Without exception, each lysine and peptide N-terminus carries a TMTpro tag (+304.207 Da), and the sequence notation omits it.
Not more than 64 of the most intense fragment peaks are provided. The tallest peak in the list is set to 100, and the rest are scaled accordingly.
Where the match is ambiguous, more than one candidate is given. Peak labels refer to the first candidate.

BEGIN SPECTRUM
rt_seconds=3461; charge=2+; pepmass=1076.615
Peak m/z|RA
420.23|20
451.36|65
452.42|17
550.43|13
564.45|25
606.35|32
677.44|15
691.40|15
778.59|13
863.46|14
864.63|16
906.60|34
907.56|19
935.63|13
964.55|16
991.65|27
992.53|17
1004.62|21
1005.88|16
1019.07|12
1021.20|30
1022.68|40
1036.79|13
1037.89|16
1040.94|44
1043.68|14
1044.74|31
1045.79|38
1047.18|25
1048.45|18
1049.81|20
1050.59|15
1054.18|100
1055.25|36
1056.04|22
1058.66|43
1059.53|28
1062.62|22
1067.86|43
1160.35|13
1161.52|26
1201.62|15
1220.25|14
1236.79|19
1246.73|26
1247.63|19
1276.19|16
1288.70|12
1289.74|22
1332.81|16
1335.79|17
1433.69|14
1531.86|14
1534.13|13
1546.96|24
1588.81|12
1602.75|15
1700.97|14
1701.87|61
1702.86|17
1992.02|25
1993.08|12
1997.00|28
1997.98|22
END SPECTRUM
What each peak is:
m/z 451.36: y1
m/z 452.42: y1 iso1
m/z 550.43: y2
m/z 606.35: b3
m/z 691.40: a4
m/z 863.46: y5
m/z 935.63: b6
m/z 991.65: y6
m/z 992.53: y6 iso1
m/z 1048.45: b7
m/z 1067.86: p-H2O++
m/z 1161.52: b8
m/z 1289.74: b9
m/z 1332.81: y9
m/z 1531.86: b11
m/z 1546.96: y11
m/z 1602.75: b12
m/z 1700.97: y13-H2O
m/z 1701.87: b13
m/z 1702.86: b13 iso1
Best match: EGDLTN[+0.9840]LLQNQAVK (prob. 0.90)
PTMs: deamidation on N6
Formula: C81[13C]14H160N20[15N]4O31
Matched intensity: 32%
Taxon: Homo sapiens
Order not shown by the fragments: E1-D3, L4-T5, N10-Q11

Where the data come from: The sample was sourced from Homo sapiens. Cleaved with trypsin. The instrument was Orbitrap Fusion Lumos, and the fragmentation method was CID. Expect fragment mass errors of up to 0.5 m/z.